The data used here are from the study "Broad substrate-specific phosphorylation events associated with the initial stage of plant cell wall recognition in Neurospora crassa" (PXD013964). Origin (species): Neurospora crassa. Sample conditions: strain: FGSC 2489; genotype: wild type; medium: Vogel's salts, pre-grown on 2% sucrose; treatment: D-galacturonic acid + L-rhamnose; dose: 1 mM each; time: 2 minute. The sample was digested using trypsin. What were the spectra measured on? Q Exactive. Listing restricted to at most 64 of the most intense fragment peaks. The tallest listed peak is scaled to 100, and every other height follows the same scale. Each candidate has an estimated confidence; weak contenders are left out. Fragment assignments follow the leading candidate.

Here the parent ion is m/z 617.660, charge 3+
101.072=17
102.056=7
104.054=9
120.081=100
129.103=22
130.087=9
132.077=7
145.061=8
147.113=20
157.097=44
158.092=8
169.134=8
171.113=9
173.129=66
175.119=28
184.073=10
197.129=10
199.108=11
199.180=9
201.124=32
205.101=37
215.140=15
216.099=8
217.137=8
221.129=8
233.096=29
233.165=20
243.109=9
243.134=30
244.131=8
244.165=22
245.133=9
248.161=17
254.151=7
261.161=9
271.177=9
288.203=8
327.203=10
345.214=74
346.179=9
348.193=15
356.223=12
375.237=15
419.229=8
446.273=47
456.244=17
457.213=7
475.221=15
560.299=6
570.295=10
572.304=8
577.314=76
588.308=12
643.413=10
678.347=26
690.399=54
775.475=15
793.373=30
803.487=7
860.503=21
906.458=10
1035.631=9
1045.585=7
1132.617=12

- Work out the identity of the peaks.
  104.054 (immonium M), 120.081 (immonium F), 145.061 (b2), 158.092 (y1-NH3), 175.119 (y1), 216.099 (SGA internal), 243.109 (GGAG internal), 244.131 (b3), 271.177 (y2-NH3), 288.203 (y2), 348.193 (LFS internal), 375.237 (y3), 419.229 (ALFS internal), 446.273 (y4), 572.304 (b7), 577.314 (y5), 690.399 (y6), 803.487 (y7), 860.503 (y8), 1045.585 (y11), 1132.617 (y12)

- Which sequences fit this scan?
  SGVSGALFSGGAGLLMASLR
How sure: 0.90

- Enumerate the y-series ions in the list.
  y1, y2, y3, y4, y5, y6, y7, y8, y11 and y12.

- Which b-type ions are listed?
  b2, b3 and b7.

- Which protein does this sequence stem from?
  NADH-ubiquinone oxidoreductase 21.3 kDa subunit (B13D24.010, P25710), residues 18 to 37.

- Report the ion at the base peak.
  The peak at m/z 120.081 comes from immonium F, that is, the immonium ion of phenylalanine.